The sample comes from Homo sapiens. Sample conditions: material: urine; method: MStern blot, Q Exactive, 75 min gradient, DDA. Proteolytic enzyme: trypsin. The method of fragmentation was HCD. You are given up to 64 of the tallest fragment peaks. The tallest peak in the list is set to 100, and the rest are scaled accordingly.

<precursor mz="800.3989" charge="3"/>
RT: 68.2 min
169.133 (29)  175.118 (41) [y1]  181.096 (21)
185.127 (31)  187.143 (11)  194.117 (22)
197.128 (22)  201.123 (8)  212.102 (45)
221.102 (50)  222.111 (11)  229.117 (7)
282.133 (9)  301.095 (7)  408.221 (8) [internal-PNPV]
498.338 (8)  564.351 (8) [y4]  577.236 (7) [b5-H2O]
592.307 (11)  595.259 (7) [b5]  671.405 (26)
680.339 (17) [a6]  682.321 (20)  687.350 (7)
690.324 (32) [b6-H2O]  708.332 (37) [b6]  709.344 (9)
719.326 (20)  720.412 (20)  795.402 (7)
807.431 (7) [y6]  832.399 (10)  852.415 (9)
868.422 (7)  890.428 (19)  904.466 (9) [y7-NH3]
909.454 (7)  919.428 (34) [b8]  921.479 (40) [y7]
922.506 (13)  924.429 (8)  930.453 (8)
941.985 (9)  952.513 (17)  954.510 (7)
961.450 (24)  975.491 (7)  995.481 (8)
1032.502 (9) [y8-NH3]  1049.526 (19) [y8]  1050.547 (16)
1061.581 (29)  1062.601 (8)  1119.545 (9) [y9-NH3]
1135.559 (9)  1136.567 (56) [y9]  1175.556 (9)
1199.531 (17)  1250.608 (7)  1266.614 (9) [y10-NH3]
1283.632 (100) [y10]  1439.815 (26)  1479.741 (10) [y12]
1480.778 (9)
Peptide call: YC(cam)GTLLPNPVFSQNNELYLR via the M+1 peak
Match confidence: 90%
Could also be: none
Elemental formula: C108H164N28O32S; Calculated monoisotopic mass: 2397.1787 Da; Backbone bonds with an ion: 10 of 19; Observed mass: 2398.175 Da (M+1 peak); Order not shown by the fragments: Y1-L5, P7-N8, P9-V10, N15-E16, L17-L19